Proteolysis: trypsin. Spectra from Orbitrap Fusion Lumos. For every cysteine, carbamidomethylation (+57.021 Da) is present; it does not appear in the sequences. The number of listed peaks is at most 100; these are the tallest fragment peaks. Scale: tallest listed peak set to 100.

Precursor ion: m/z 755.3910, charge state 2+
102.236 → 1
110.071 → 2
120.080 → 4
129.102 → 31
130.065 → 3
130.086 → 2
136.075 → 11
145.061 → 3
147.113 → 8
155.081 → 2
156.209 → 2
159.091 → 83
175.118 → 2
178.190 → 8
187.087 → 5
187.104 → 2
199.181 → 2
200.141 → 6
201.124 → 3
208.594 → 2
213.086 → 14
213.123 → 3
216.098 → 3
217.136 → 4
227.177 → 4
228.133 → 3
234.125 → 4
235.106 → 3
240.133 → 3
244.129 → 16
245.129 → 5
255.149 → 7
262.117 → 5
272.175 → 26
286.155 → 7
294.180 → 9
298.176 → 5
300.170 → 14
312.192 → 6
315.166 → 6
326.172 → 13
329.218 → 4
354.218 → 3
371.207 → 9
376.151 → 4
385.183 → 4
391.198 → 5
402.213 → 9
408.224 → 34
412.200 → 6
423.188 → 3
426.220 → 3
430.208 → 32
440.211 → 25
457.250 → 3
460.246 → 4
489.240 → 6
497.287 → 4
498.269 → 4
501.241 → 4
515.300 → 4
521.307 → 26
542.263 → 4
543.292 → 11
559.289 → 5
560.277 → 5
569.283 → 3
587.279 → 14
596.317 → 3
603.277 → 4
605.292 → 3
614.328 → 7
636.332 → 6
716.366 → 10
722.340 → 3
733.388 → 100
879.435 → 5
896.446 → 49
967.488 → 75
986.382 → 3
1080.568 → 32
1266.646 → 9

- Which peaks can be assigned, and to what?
  120.080 [imm F] | 129.102 [y1-H2O] | 130.086 [y1-NH3] | 136.075 [imm Y] | 145.061 [b2] | 147.113 [y1] | 159.091 [imm W] | 200.141 [int. IN-CO] | 213.086 [int. PD] | 228.133 [int. IN] | 234.125 [int. NF-CO] | 235.106 [int. AY] | 244.129 [b3] | 262.117 [int. NF] | 272.175 [int. WL-CO] | 286.155 [int. VW] | 294.180 [y2] | 300.170 [int. WL] | 326.172 [int. PDI] | 371.207 [int. WLA] | 376.151 [int. YPD] | 391.198 [y3-NH3] | 402.213 [a4] | 408.224 [y3] | 412.200 [b4-H2O] | 430.208 [b4] | 440.211 [y7-NH3²⁺] | 515.300 [a5] | 521.307 [y4] | 543.292 [b5] | 587.279 [int. PDINF] | 596.317 [b6-H2O] | 614.328 [b6] | 636.332 [y5] | 716.366 [y6-NH3] | 733.388 [y6] | 896.446 [y7] | 967.488 [y8] | 1080.568 [y9] | 1266.646 [y10]

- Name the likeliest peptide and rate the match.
  1. SGVWLAYPDINFK (high)

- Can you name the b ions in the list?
  b2, b3, b4, b5 and b6.

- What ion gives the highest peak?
  Identity of m/z 733.388: y6 - the last 6 residues (PDINFK), charge 1+.

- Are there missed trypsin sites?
  Zero.